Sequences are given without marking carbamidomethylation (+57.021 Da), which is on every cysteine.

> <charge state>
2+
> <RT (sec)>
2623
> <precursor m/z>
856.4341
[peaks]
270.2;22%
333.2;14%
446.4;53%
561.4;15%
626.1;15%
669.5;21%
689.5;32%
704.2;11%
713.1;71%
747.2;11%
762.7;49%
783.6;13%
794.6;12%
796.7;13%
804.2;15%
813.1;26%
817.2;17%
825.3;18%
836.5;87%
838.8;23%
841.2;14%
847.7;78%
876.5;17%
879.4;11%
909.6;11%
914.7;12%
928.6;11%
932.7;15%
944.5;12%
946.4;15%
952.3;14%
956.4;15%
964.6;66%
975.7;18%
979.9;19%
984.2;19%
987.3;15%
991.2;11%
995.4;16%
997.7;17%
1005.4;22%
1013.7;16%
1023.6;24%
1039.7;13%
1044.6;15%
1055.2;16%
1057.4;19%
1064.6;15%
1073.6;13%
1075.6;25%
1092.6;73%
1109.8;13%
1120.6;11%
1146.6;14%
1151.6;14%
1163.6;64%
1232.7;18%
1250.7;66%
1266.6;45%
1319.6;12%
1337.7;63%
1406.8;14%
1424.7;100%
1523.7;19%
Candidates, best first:
1) STVSSSAQKFQDLGTR (near certain)
Elemental formula: C71H118N22O27
Explained intensity: 66%
Protein match: Septin-9 isoform X1 (SEPTIN9, A0A6J0T3T9)
Location: 57-72
Observed mass: 1710.854 Da
Annotated peaks: 270.2 b3-H2O; 333.2 y3; 446.4 y4; 561.4 y5; 626.1 y11++; 669.5 y12++; 689.5 y6; 713.1 y13++; 762.7 y14++; 813.1 y15++; 836.5 y7; 847.7 precursor-H2O++; 876.5 b9; 964.6 y8; 1023.6 b10; 1075.6 y9-NH3; 1092.6 y9; 1146.6 y10-NH3; 1151.6 b11; 1163.6 y10; 1250.7 y11; 1266.6 b12; 1337.7 y12; 1406.8 y13-H2O; 1424.7 y13; 1523.7 y14

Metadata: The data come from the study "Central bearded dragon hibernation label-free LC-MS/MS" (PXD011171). Derived from Pogona vitticeps. Digested with trypsin. What were the spectra measured on? Orbitrap Fusion Lumos. MS2 resolution: low (0.5 m/z tolerance).